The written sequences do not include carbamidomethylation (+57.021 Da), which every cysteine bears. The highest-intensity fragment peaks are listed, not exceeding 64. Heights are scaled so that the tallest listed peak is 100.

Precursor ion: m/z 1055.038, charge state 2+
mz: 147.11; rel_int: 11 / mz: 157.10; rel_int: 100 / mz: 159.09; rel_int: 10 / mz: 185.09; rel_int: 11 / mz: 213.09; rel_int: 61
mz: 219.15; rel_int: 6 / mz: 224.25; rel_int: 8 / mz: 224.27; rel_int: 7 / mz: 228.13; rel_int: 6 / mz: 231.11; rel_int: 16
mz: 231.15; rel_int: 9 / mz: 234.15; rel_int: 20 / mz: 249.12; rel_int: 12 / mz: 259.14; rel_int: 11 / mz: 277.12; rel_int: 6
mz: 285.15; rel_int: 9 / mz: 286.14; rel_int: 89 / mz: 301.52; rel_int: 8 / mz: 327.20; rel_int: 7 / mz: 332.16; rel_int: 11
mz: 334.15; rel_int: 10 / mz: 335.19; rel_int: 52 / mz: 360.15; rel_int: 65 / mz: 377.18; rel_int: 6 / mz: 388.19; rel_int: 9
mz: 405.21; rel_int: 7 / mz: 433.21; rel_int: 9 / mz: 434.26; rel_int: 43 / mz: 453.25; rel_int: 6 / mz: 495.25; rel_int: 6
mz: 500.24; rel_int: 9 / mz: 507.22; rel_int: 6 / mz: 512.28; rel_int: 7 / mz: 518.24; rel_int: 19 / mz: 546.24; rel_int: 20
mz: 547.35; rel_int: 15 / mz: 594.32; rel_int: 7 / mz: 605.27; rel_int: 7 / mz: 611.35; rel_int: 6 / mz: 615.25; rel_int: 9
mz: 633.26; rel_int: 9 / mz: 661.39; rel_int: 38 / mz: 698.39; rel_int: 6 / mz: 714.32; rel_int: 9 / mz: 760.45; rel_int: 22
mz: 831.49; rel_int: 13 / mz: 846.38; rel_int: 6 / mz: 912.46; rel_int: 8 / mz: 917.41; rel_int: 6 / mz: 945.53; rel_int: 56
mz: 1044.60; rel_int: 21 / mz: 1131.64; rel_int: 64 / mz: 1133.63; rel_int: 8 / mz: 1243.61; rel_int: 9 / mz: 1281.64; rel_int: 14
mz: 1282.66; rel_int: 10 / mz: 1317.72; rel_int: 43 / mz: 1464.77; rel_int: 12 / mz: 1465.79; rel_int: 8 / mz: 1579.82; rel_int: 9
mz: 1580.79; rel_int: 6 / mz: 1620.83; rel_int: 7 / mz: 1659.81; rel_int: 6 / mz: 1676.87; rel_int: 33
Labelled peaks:
* 147.11 = y1 +K
* 234.15 = y2 +S
* 335.19 = y3 +T
* 434.26 = y4 +V
* 547.35 = y5 +I
* 661.39 = y6 +N
* 760.45 = y7 +V
* 831.49 = y8 +A
* 945.53 = y9 +N
* 1044.60 = y10 +V
* 1131.64 = y11 +S
* 1317.72 = y12 +W
* 1464.77 = y13 +F
* 1579.82 = y14 +D
* 1676.87 = y15 +P
* 912.46 = y16++ +F
* 157.10 = b2 +GV
* 286.14 = b3 +E
* 433.21 = b4 +F
* 1659.81 = y15-NH3
* 405.21 = a4
* 185.09 = internal-PD-CO
* 213.09 = internal-PD
* 228.13 = internal-NI
* 249.12 = internal-EF-CO
* 277.12 = internal-EF
* 285.15 = internal-VNA
* 327.20 = internal-VNI
* 334.15 = internal-FW
* 360.15 = internal-FPD
* 507.22 = internal-FPDF
* 546.24 = internal-PDFW
* 159.09 = W immonium
Peptide candidates:
1. GVEFPDFWSVNAVNIVTSK (near certain, 99%)
Modifications: none | Chemical formula: C98H145N23O29 | Monoisotopic mass: 2108.0579 Da | Share of listed intensity explained: 77% | Species: Streptomyces peucetius | Order taken from the database: G1-V2

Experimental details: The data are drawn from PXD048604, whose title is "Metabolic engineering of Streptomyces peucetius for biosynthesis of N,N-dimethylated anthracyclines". The biological source of the sample is Streptomyces peucetius subsp. caesius. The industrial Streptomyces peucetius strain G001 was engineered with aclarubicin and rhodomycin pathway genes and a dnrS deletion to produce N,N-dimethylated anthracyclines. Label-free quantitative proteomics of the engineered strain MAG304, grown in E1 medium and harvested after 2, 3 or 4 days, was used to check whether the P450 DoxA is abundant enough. The digesting enzyme was trypsin. How were the spectra acquired? On Q Exactive HF, using HCD.